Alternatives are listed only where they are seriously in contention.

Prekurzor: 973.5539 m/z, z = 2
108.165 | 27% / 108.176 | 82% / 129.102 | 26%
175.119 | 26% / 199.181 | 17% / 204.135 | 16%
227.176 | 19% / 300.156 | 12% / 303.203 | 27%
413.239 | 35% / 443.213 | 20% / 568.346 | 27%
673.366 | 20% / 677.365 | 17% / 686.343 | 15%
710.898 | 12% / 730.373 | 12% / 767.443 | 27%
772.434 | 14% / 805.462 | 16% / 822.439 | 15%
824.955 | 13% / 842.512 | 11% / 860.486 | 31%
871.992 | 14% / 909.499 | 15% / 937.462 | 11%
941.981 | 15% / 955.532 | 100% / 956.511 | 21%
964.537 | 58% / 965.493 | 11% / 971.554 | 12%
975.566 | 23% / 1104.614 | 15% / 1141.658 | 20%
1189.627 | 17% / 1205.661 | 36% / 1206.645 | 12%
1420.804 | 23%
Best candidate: ILADLSKTEGIKGSMVVGK (0.99)
Modifications: none; Molecular formula: C85H152N22O27S; Calculated monoisotopic mass: 1945.0918 Da; Matched intensity: 51%; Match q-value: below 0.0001; Species: Methanococcus maripaludis; Neutral mass: 1945.093 Da; Residues whose order the peaks leave open: S6-K7, G10-I11, G13-V16, G18-K19
Ions assigned:
108.165 | 27% (?) / 108.176 | 82% (?) / 129.102 | 26% (y1-H2O)
175.119 | 26% (?) / 199.181 | 17% (a2) / 204.135 | 16% (y2)
227.176 | 19% (b2) / 300.156 | 12% (int LAD) / 303.203 | 27% (y3)
413.239 | 35% (b4) / 443.213 | 20% (?) / 568.346 | 27% (?)
673.366 | 20% (?) / 677.365 | 17% (y7) / 686.343 | 15% (?)
710.898 | 12% (y14^2) / 730.373 | 12% (?) / 767.443 | 27% (y15^2)
772.434 | 14% (?) / 805.462 | 16% (y8) / 822.439 | 15% (?)
824.955 | 13% (y16^2) / 842.512 | 11% (b8) / 860.486 | 31% (y17^2)
871.992 | 14% (b17^2) / 909.499 | 15% (?) / 937.462 | 11% (?)
941.981 | 15% (?) / 955.532 | 100% (?) / 956.511 | 21% (?)
964.537 | 58% (parent-H2O^2) / 965.493 | 11% (?) / 971.554 | 12% (b9)
975.566 | 23% (y10) / 1104.614 | 15% (y11) / 1141.658 | 20% (b11)
1189.627 | 17% (?) / 1205.661 | 36% (y12) / 1206.645 | 12% (?)
1420.804 | 23% (y14)

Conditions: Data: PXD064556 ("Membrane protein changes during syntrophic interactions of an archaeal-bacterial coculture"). Organisms in this study: Nitratidesulfovibrio vulgaris str. Hildenborough and Methanococcus maripaludis S2. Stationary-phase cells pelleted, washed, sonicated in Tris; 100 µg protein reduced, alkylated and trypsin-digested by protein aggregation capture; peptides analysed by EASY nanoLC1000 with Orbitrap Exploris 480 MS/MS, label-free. Experimental condition: treatment: monoculture; material: whole cells; medium: CCMA medium, anaerobic, 37 °C; time: stationary phase. Peptides were generated by digestion with trypsin. Mass spectrometer: Orbitrap Exploris 480. Fragmentation method: HCD.